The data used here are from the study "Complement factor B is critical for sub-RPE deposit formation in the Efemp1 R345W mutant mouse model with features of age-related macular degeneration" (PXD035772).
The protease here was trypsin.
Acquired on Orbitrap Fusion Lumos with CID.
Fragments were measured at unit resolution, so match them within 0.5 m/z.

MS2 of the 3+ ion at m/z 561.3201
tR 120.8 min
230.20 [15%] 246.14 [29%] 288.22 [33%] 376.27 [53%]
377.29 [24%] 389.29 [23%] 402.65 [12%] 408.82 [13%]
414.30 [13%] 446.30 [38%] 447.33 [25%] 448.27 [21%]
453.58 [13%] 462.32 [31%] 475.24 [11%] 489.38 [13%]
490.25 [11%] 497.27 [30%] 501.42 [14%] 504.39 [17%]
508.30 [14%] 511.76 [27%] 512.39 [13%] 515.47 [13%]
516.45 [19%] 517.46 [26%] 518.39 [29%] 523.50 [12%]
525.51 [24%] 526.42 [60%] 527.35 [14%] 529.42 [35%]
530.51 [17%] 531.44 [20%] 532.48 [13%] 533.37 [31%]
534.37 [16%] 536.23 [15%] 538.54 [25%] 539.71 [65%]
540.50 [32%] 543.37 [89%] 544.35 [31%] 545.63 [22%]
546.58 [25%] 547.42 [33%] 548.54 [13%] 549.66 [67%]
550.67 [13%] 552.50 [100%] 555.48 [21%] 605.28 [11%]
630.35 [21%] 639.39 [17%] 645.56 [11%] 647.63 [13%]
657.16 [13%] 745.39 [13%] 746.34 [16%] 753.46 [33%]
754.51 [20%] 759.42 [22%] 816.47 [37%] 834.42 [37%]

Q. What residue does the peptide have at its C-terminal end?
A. R = arginine.

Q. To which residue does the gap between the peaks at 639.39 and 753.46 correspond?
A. Subtraction gives 114.07, which matches the residue mass of asparagine (N) (114.04).

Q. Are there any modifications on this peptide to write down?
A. Yep: a TMT 6/10/11-plex tag on the N-terminus.

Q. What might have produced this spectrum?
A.
* [+229.1629]-SEIAEGLNLHTIR, 0.99

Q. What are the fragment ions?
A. y2 = 288.22, y3 = 389.29, y4 = 526.42, y5 = 639.39, y6 = 753.46, y8 2+ = 462.32, b2 = 446.30, b4 = 630.35, b5 = 759.42, b6 = 816.47, b6 2+ = 408.82, b10 2+ = 647.63, y4-H2O = 508.30, y4 13C = 527.35

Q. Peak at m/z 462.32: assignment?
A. The peak at m/z 462.32 comes from y8 2+, that is, the last 8 residues (GLNLHTIR), charge 2+.